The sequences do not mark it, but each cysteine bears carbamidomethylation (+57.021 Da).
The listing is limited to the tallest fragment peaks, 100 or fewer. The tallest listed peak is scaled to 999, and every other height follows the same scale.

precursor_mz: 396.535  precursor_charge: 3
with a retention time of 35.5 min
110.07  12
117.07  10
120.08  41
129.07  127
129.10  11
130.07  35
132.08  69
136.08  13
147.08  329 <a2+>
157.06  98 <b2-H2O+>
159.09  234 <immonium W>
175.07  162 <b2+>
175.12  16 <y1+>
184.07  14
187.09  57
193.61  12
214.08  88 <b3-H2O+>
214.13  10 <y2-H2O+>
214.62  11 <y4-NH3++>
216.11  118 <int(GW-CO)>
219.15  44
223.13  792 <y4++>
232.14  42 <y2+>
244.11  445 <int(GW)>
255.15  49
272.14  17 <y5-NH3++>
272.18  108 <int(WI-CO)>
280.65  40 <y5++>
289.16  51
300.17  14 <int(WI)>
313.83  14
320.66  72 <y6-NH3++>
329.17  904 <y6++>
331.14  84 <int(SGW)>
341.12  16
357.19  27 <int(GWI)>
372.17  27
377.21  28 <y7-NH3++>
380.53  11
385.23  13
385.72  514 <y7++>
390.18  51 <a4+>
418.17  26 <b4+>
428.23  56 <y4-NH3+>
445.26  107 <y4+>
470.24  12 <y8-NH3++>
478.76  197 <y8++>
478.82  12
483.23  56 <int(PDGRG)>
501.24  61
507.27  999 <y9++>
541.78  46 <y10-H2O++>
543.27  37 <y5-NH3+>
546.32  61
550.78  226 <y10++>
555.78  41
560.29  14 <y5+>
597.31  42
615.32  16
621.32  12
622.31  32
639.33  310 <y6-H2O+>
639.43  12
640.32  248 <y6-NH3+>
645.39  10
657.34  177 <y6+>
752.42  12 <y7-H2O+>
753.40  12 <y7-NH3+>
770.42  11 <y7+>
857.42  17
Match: SSGWIPDGRGR [0.99]
Chemical formula: C50H78N18O16 | Monoisotopic mass: 1186.5843 Da | Explained intensity: 88% | Bonds covered: 9 of 10 | Source protein: Sodium channel modifier 1 (SCNM1, Q9BWG6) | Protein positions: 198-208

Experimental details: The sample comes from Homo sapiens. The proteins had been digested by trypsin. Fragmentation | HCD.